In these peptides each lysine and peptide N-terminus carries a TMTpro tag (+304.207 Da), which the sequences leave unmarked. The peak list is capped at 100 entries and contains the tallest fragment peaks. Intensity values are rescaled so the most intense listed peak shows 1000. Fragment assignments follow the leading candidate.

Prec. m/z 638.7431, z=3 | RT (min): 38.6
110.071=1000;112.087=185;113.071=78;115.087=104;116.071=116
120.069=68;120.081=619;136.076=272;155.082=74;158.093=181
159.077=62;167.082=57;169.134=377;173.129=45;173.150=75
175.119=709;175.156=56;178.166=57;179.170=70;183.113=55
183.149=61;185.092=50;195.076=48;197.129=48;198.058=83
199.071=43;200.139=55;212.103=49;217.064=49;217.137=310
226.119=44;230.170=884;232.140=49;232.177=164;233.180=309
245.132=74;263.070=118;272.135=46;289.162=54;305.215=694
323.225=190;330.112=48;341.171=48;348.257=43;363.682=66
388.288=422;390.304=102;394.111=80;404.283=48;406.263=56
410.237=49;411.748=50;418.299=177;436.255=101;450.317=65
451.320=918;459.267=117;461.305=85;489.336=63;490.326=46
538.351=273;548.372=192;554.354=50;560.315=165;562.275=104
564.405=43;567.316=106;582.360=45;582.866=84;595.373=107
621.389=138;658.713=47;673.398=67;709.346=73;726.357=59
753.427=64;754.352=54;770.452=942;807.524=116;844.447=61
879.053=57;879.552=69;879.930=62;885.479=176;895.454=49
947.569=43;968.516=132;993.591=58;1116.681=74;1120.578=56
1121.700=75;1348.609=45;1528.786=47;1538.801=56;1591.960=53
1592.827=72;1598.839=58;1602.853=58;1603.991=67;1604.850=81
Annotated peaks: cleaved tag 305.22, a1 390.30, b1 418.30, y1 451.32, b2 489.34, y2 538.35, b5++ 554.35, b6++ 582.87, y5 807.52, y7 993.59
Peptide candidates:
#1 LAKADGIVSK: 90%
Mods: only the fixed ones
Elemental formula: C68[13C]21H155N15[15N]6O23
Monoisotopic mass: 1913.2131 Da
Precursor mass error: -3.0 ppm
Explained intensity: 18%
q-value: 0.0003
Observed mass: 1913.207 Da

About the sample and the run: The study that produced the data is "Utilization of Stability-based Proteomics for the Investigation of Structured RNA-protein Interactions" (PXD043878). The analysed material came from Homo sapiens. Sample details: strain: LNCaP; material: nuclear lysate. The peptides result from digestion with trypsin. The instrument in this experiment was Orbitrap Exploris 480; ions were fragmented by HCD.